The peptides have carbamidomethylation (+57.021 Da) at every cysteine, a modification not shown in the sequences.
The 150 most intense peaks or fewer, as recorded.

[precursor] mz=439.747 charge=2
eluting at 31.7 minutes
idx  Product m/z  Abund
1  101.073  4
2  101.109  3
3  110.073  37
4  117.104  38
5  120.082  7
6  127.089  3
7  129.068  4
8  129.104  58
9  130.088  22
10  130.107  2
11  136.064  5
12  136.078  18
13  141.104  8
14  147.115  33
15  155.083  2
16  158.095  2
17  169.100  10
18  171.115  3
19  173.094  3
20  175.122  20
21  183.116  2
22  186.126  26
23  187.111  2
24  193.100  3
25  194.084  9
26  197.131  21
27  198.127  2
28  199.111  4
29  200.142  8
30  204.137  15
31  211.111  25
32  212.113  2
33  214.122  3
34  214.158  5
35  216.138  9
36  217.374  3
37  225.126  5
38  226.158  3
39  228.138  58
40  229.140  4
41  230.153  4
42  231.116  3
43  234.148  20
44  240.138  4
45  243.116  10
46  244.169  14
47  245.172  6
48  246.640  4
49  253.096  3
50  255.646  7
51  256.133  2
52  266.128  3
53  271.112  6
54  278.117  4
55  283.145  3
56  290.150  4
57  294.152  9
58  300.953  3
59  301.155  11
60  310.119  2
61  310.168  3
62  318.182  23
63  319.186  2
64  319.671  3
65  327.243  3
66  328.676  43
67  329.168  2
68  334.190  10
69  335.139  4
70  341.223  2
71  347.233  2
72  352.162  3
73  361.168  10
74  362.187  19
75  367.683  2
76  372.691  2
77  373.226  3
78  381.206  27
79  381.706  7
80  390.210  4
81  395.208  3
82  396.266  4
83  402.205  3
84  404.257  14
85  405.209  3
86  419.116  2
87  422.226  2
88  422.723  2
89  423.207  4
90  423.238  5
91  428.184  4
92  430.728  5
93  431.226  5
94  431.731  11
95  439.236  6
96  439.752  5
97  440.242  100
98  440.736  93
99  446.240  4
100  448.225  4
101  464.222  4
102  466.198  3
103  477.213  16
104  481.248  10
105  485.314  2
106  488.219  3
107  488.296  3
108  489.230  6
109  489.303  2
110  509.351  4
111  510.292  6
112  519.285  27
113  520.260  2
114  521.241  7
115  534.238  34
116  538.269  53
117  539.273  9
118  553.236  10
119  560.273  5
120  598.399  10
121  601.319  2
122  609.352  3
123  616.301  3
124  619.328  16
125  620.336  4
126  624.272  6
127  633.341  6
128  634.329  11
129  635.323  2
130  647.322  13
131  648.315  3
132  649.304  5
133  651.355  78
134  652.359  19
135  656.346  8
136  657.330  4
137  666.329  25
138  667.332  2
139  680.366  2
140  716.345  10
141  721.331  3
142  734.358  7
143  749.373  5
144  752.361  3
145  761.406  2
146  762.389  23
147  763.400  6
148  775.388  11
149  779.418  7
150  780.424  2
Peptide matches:
  NILFM(+15.99)PK (fairly high)
Modified residues: oxidation on M5 | Molecular formula: C41H67N9O10S | Backbone bonds with an ion: 5 of 6 | Protein match: Putative transporter subunit: ATP-binding component of ABC superfamily (ybbL, A0A0R2J032) | Protein's organism: Carnobacterium maltaromaticum | Precursor neutral mass: 877.479 Da
Interpreted peaks: Imm-K 101.109; Imm-F 120.082; y(1)-H2O+ 129.104; y(1)-NH3+ 130.088; y(1)-H2O+ isotope 130.107; y(1)+ 147.115; a(2)+ 200.142; b(2)-NH3+ 211.111; b(2)-NH3+ isotope 212.113; y(2)-H2O+ 226.158; b(2)+ 228.138; b(2)+ isotope 229.140; y(2)+ 244.169; b(3)+ 341.223; parent++ 439.752; b(4)+ 488.296; y(4)-NH3+ 521.241; y(4)+ 538.269; y(4)+ isotope 539.273; y(5)-NH3+ 634.329; b(5)+ 635.323; y(5)+ 651.355; y(5)+ isotope 652.359
Another precursor seems to contribute: KVVISAPASGDM(+15.99)K [z=3] - y(2)+ 294.152; b(3)+ 327.243; y(5)+ 553.236; b(6)+ 598.399; y(6)+ 624.272; y(7)+ 721.331

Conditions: Recorded for this sample: material: bacterial cells; medium: meat simulation medium; time: exponential growth phase. Digest: trypsin. MS2 spectra: HCD, acquired on Q Exactive HF-X.